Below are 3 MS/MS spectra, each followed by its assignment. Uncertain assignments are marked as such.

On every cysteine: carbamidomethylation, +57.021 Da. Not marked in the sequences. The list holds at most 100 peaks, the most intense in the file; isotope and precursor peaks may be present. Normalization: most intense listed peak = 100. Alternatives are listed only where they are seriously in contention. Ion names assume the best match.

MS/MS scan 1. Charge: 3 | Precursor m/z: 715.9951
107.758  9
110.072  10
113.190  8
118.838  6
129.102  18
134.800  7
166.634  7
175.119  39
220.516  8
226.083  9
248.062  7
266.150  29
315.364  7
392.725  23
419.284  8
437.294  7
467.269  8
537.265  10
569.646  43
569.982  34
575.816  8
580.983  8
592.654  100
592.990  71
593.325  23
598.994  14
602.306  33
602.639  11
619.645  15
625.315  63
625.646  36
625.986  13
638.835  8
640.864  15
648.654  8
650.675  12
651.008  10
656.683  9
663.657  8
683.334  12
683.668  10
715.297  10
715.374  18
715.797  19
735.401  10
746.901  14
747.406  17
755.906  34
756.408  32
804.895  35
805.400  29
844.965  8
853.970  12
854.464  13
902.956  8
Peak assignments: none
Candidates: unidentified

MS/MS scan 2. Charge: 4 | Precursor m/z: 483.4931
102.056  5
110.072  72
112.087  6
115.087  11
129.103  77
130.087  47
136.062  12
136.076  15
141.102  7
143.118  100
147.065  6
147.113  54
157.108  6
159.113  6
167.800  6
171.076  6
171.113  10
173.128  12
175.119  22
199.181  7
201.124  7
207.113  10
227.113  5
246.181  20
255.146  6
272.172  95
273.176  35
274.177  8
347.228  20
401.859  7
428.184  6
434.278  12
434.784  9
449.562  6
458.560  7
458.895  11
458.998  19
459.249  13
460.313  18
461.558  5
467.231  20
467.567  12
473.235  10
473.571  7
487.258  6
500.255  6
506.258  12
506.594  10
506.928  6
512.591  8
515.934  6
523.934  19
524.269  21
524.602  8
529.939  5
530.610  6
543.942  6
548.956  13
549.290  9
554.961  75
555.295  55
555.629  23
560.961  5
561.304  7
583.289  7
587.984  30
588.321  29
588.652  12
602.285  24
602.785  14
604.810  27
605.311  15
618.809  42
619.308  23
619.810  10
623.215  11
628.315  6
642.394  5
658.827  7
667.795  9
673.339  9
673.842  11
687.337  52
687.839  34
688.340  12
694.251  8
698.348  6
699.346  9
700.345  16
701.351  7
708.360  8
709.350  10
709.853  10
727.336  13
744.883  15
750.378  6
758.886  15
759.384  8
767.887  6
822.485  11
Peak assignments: 147.113 y1; 246.181 y2; 347.228 y3; 460.313 y4; 822.485 y8; 171.113 b2; 667.795 b12^2; 129.103 y1-H2O; 130.087 y1-NH3; 628.315 y11-H2O^2; 727.336 b7-H3PO4; 583.289 b11-H3PO4^2; 618.809 b12-H3PO4^2; 687.337 b13-H3PO4^2; 143.118 a2; 458.998 p-H3PO4^4; 102.056 Imm-E; 110.072 Imm-H; 112.087 Imm-R-NH3; 459.249 p-H3PO4^4 13C; 619.308 b12-H3PO4^2 13C; 619.810 b12-H3PO4^2 13C2; 687.839 b13-H3PO4^2 13C; 688.340 b13-H3PO4^2 13C2
Candidates:
#1 AVSREDS[+79.9663]QRPGAHLTVK, medium
#2 AVS[+79.9663]REDSQRPGAHLTVK, very low

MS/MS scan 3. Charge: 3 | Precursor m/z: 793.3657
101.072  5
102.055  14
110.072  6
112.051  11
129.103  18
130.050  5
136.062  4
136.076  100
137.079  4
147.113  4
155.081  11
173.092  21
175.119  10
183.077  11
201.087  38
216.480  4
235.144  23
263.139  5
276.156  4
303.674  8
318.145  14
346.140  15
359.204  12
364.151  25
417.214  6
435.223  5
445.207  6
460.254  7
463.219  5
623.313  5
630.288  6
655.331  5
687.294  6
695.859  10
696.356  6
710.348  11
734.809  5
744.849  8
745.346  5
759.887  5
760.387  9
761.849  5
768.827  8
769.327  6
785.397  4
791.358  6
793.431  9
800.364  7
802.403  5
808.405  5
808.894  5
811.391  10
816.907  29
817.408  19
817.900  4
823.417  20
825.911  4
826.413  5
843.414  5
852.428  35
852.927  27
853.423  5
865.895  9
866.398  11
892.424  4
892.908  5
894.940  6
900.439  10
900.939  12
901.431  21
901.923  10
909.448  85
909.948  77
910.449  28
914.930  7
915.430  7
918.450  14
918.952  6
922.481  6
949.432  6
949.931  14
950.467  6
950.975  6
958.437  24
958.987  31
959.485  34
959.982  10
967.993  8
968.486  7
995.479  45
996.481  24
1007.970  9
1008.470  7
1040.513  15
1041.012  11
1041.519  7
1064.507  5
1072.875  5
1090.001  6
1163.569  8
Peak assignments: 175.119 y1; 359.204 y3; 460.254 y4; 623.313 y5; 710.348 y6; 811.391 y7; 995.479 y9; 744.849 y13^2; 865.895 y15^2; 958.437 y17^2; 1007.970 y18^2; 201.087 b2; 364.151 b3; 463.219 b4; 1064.507 y10-H3PO4; 1163.569 y11-H3PO4; 695.859 y13-H3PO4^2; 759.887 y14-H3PO4^2; 800.364 y14-NH3^2; 816.907 y15-H3PO4^2; 852.428 y16-H3PO4^2; 892.908 y16-NH3^2; 909.448 y17-H3PO4^2; 949.432 y17-H2O^2; 949.931 y17-NH3^2; 958.987 y18-H3PO4^2; 1040.513 y19-H3PO4^2; 183.077 b2-H2O; 346.140 b3-H2O; 445.207 b4-H2O; 630.288 b6-H2O; 102.055 a1; 173.092 a2; 435.223 a4; 235.144 internal YV-CO; 263.139 internal YV; 101.072 Imm-Q; 136.076 Imm-Y; 137.079 Imm-Y 13C; 696.356 y13-H3PO4^2 13C; 745.346 y13^2 13C; 817.408 y15-H3PO4^2 13C; 817.900 y15-H3PO4^2 13C2; 852.927 y16-H3PO4^2 13C; 853.423 y16-H3PO4^2 13C2; 866.398 y15^2 13C; 909.948 y17-H3PO4^2 13C; 910.449 y17-H3PO4^2 13C2; 959.485 y18-H3PO4^2 13C; 959.982 y18-H3PO4^2 13C2; 996.481 y9 13C; 1008.470 y18^2 13C; 1041.012 y19-H3PO4^2 13C; 1041.519 y19-H3PO4^2 13C2
Candidates:
#1 EAYVNANQARVS[+79.9663]PSTSYTPSR, high
Mods: phosphorylation on S12
Share of listed intensity explained: 74%
Order not fixed by the main ion series: E1-A2, N5-A6, N7-Q8, A9-S12, P13-S14, P19-S20

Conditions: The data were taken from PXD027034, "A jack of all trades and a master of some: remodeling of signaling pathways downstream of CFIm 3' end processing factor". Biological source: Homo sapiens. The measurements were made on Q Exactive HF.